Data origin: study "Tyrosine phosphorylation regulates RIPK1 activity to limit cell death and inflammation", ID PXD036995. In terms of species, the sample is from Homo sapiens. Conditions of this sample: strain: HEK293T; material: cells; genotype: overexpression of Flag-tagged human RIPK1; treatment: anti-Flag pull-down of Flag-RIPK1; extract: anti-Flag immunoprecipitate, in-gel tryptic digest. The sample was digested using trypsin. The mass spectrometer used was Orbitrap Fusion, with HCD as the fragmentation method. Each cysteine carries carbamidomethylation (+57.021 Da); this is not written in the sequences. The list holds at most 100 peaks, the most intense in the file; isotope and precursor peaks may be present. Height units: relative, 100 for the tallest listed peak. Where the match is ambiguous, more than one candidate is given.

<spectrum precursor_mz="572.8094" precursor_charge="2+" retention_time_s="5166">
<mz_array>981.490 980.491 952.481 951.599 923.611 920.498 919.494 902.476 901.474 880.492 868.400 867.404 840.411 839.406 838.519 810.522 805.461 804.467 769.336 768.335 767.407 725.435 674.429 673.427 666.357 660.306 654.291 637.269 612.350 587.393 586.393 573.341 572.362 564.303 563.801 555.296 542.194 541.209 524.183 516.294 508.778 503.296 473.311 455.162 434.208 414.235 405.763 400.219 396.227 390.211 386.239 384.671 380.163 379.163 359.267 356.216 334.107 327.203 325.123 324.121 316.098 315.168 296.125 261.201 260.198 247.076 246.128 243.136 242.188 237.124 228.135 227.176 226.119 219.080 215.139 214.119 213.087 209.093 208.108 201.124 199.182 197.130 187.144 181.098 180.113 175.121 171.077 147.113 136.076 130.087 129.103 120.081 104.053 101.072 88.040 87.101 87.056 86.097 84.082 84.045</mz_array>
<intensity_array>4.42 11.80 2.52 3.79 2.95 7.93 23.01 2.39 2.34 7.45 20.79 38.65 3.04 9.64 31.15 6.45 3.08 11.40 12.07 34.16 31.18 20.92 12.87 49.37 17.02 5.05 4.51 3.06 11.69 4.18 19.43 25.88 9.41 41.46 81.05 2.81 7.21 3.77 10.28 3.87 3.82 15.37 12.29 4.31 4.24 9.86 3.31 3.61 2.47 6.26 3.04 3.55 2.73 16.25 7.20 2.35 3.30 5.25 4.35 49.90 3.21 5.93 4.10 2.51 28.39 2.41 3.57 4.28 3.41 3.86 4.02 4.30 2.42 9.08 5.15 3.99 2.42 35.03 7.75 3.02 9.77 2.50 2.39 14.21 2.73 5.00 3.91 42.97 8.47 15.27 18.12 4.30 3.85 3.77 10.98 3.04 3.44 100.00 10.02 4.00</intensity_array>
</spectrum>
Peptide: QPDMSLNVIK, 0.99
Share of listed intensity explained: 69%; Bonds covered: 9 of 9; Source protein: Receptor-interacting serine/threonine-protein kinase 1 (RIPK1, Q13546); Organism: Homo sapiens; Observed mass: 1143.604 Da; Order taken from the database: none
What each peak is: [(86.097, "imm. L/I"), (563.801, "prec-H2O^2+"), (324.121, "b3-NH3"), (673.427, "y6"), (147.113, "y1"), (564.303, "prec-H2O^2+ isotope"), (867.404, "b8-H2O"), (209.093, "b2-NH3"), (768.335, "b7-H2O"), (260.198, "y2"), (919.494, "y8"), (868.400, "b8-H2O isotope"), (586.393, "y5"), (129.103, "y1-H2O"), (130.087, "y1-NH3"), (674.429, "y6 isotope"), (473.311, "y4"), (769.336, "b7-H2O isotope"), (980.491, "b9-H2O"), (804.467, "y7"), (88.040, "imm. D"), (84.082, "imm. K-NH3"), (414.235, "internal SLNV"), (219.080, "internal MS"), (920.498, "y8 isotope"), (208.108, "b2-H2O"), (542.194, "b5-NH3"), (359.267, "y3"), (315.168, "internal SLN"), (327.203, "internal LNV"), (654.291, "b6-H2O"), (981.490, "b9-H2O isotope"), (325.123, "b3-NH3 isotope"), (455.162, "b4-NH3"), (587.393, "y5 isotope"), (84.045, "imm. Q-NH3"), (214.119, "internal NV"), (104.053, "imm. M"), (508.778, "y9^2+"), (101.072, "a1"), (541.209, "b5-H2O"), (87.056, "imm. N"), (242.188, "y2-H2O"), (334.107, "internal DMS"), (316.098, "internal DMS-H2O"), (87.101, "imm. L/I isotope"), (201.124, "internal SL"), (261.201, "y2 isotope"), (213.087, "internal PD"), (226.119, "b2"), (247.076, "internal DM"), (902.476, "y8-NH3")]
Likely co-fragmented peptide: INRLDLLITYLNTR/3 at m/z 573.34, with y1 175.121, b2 228.135, y3 390.211, y4 503.296, b5 612.350, y5 666.357, b6 725.435, y6 767.407, b7 838.519, y7 880.492, b8 951.599